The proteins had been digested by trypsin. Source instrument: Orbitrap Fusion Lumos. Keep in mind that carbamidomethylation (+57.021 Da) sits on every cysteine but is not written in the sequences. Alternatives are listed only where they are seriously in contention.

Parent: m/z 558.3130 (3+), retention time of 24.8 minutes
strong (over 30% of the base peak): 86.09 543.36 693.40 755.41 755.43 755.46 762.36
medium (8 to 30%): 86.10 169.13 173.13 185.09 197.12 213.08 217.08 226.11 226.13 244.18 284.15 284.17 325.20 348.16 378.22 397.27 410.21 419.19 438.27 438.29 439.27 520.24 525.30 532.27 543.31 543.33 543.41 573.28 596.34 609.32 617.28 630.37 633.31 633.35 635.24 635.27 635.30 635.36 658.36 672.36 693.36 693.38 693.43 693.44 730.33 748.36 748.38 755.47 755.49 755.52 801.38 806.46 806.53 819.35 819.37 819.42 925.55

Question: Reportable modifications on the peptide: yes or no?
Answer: No modifications to list.

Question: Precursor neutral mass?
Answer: M = (m/z − 1.00728) × 3 = 1671.917 Da.

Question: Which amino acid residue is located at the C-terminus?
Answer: Lysine, written K.

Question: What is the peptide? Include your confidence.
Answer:
  SEAPSYIAVPDPSVLK, 99%

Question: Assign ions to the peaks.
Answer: imm(L/I) at 86.09, b2 at 217.08, int PSY at 348.16, y7++ at 378.22, int APSY at 419.19, y5 at 543.36, int PDPSVL at 609.32, b6 at 635.27, y6 at 658.36, y13++ at 693.38, b7-H2O at 730.33, b7 at 748.36, y7 at 755.43, b8-H2O at 801.38, b8 at 819.37, y9 at 925.55